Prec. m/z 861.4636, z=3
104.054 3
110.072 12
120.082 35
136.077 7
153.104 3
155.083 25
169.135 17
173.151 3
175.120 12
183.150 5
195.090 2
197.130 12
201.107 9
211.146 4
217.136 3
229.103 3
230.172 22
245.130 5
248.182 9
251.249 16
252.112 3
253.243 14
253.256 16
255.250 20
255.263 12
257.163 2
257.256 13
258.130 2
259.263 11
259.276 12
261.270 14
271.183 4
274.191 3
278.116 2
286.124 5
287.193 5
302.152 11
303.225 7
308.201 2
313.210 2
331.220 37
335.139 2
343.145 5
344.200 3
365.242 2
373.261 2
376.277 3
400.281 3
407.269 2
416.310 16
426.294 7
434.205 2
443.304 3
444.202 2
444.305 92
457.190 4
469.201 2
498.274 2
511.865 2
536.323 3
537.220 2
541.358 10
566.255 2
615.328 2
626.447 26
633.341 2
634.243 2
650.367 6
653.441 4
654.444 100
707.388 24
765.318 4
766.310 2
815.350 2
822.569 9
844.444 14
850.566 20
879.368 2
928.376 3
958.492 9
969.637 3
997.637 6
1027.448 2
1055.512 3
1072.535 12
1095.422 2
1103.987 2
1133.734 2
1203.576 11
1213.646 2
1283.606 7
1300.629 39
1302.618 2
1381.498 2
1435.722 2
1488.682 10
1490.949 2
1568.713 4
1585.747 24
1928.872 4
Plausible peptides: {"[TMT6plex]-TIPIPVFPGMPMNNHGNYVVR": "near certain"}
Formula: C115[13C]4H185N30[15N]O29S2; Theoretical neutral mass: 2581.3500 Da; Intensity explained: 77%; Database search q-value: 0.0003; From protein: Electron transfer flavoprotein-ubiquinone oxidoreductase (MGAL_10B066742, A0A8B6ECM9); Measured neutral mass: 2581.369 Da; Residues the ladder does not order: P5-V6, G9-M10
Fragment ions:
Imm-M 104.05
Imm-H 110.07
Imm-F 120.08
Imm-Y 136.08
internal-PG 155.08
internal-PV-28 169.14
y1 175.12
internal-IP-28 183.15
internal-HG 195.09
internal-PV 197.13
internal-MP-28 201.11
internal-IP 211.15
internal-FP-28 217.14
internal-MP 229.10
tag ion 230.17
internal-FP 245.13
internal-NH 252.11
y2-17 257.16
y2 274.19
internal-NY 278.12
internal-PGM 286.12
internal-FPG 302.15
a1 303.23
internal-PIP 308.20
b1 331.22
internal-GNY 335.14
internal-PMN 343.15
internal-PVF 344.20
y3 373.26
internal-PIPV 407.27
a2 416.31
b2-18 426.29
internal-GNYV 434.21
b2 444.31
internal-PMNN 457.19
internal-PVFPG 498.27
y4 536.32
b3 541.36
a4 626.45
y5-17 633.34
y5 650.37
b4 654.44
y6 707.39
a6 822.57
y7 844.44
b6 850.57
y8 958.49
a7 969.64
b7 997.64
y9-17 1055.51
y9 1072.54
y10 1203.58
y11-17 1283.61
y11 1300.63
y13 1488.68
y14-17 1568.71
y14 1585.75

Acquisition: Sample origin: Mytilus galloprovincialis. Experimental condition: material: oocytes; multiplexed conditions: seawater control, DMSO 1.5 M, ethylene glycol 1.5 M, each cryoprotectant with flash freezing or monitored slow freezing; fraction: 8. For digestion, trypsin was used. Instrument | LTQ Orbitrap Elite.